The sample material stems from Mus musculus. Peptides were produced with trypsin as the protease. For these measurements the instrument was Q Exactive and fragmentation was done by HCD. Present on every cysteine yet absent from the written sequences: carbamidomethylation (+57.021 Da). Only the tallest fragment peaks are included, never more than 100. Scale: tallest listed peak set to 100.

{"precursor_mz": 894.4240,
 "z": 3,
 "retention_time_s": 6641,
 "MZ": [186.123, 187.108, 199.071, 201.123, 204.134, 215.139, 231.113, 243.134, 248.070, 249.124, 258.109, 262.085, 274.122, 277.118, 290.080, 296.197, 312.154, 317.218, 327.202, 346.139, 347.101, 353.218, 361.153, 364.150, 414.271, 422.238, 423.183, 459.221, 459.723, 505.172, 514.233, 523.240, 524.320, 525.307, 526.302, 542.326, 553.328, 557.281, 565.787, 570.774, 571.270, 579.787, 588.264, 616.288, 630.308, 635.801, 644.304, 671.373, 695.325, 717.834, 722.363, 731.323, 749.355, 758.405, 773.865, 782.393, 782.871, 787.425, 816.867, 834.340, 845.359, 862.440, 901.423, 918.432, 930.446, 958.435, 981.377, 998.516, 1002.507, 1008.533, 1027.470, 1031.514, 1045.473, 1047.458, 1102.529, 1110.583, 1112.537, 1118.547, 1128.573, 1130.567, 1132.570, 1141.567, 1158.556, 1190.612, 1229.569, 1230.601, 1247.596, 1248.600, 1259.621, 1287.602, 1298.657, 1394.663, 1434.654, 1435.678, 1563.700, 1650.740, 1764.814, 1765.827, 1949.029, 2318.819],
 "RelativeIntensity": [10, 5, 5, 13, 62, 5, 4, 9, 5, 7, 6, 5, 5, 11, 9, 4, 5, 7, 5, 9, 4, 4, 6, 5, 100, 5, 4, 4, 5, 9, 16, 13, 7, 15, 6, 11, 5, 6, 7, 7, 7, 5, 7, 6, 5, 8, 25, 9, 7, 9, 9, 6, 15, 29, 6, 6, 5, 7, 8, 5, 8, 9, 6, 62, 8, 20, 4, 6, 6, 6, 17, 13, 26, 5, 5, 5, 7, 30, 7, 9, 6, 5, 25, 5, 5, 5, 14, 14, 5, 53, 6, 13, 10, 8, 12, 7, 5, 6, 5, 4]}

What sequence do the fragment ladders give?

The precursor at m/z 894.4240, charge 3+, has a neutral mass of 2680.250 Da.

y series (read from the C-terminus; start 19.018, water plus a proton):
y2 204.134: +185.116 = a gap consistent with G + K
y3 317.218: +113.084 = L/I
y4 414.271: +97.053 = P
y5 542.326: +128.055 = Q
y6 671.373: +129.047 = E
y7 758.405: +87.032 = S
y8 918.432: +160.027 = C(+57.02)
y9 1031.514: +113.082 = L/I
y10 1118.547: +87.033 = S
y11 1247.596: +129.049 = E
y12 1394.663: +147.067 = F
Interval from the last y ion to the full peptide (MH+): 1286.59 = a gap of unknown composition

b series from the N-terminal end, starting value H+ (1.007):
b2 290.080: +289.073 = a gap consistent with C(+57.02) + E
b3 347.101: +57.021 = G
b5 616.288: +269.187 = a gap consistent with L/I + R
b6 731.323: +115.035 = D
b7 845.359: +114.036 = N
b8 958.435: +113.076 = L/I
b9 1045.473: +87.038 = S
b10 1158.556: +113.083 = L/I
b11 1287.602: +129.046 = E
b12 1434.654: +147.052 = F
b13 1563.700: +129.046 = E
b14 1650.740: +87.040 = S

Together the steps give [gap 289.073]G[gap 269.187]DNLSLEFESLCSEQPL[gap 185.116], with each open stretch written as its mass. I and L are not distinguished.

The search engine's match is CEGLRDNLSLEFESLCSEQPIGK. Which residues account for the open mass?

C[Carbamidomethyl]E accounts for the 289.073 gap (calc. 289.073).
LR accounts for the 269.187 gap (calc. 269.185).
GK accounts for the 185.116 gap (calc. 185.116).
Total: 2680.247 Da calculated, 2680.250 Da from the precursor.

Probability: 0.99
Peak labels: 204.134 y2 | 317.218 y3 | 414.271 y4 | 542.326 y5 | 671.373 y6 | 758.405 y7 | 918.432 y8 | 459.723 y8++ | 1031.514 y9 | 1118.547 y10 | 1247.596 y11 | 1394.663 y12 | 290.080 b2 | 347.101 b3 | 616.288 b5 | 731.323 b6 | 845.359 b7 | 423.183 b7++ | 958.435 b8 | 1045.473 b9 | 523.240 b9++ | 1158.556 b10 | 579.787 b10++ | 1287.602 b11 | 644.304 b11++ | 1434.654 b12 | 717.834 b12++ | 1563.700 b13 | 1650.740 b14 | 186.123 y2-H2O | 187.108 y2-NH3 | 525.307 y5-NH3 | 1229.569 y11-H2O | 1102.529 y19-H2O++ | 1027.470 b9-H2O | 514.233 b9-H2O++ | 570.774 b10-H2O++ | 571.270 b10-NH3++ | 816.867 b14-H2O++ | 262.085 a2 | 930.446 a8 | 1130.567 a10 | 201.123 int. LS | 215.139 int. LE-CO | 243.134 int. LE | 248.070 int. CS | 249.124 int. EF-CO | 258.109 int. EQ | 274.122 int. LC | 277.118 int. EF | 346.139 int. FES-H2O | 361.153 int. SLC | 364.150 int. FES | 505.172 int. CSEQ | 1248.600 y11 iso1